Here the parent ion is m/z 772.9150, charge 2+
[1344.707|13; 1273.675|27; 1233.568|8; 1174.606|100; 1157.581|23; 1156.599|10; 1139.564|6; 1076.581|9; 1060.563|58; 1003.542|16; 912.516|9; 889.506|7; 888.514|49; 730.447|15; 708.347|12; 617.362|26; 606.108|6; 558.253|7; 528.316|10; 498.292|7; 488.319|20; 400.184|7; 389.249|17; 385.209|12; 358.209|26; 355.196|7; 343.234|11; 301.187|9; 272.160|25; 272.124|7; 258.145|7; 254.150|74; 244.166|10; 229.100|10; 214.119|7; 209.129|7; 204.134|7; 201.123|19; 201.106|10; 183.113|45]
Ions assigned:
- y3, 389.249
- y4, 488.319
- y5, 617.362
- y6, 730.447
- y8, 888.514
- y9, 1003.542
- y10, 1060.563
- y11, 1174.606
- y12, 1273.675
- y13, 1344.707
- b2, 201.123
- b3, 272.160
- y11-NH3, 1157.581
- b2-H2O, 183.113
- b3-H2O, 254.150
- b12-NH3, 1139.564
- a3, 244.166
- internal VN, 214.119
Proposed sequence: VTAVNGDGTIEVITR 99%
PTMs: none | Elemental formula: C65H113N19O24 | Matched intensity: 73% | Backbone bonds with an ion: 10 of 14 | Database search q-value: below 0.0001 | Species: Chlorobaculum tepidum | Precursor neutral mass: 1543.815 Da | Stretches of unproven order: V1-T2, G8-T9, I13-R15

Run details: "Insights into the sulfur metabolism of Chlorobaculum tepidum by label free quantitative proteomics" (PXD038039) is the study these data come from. Sample source (organism): Chlorobaculum tepidum TLS. Enzymatic digestion was performed using trypsin. Ion dissociation was performed by HCD.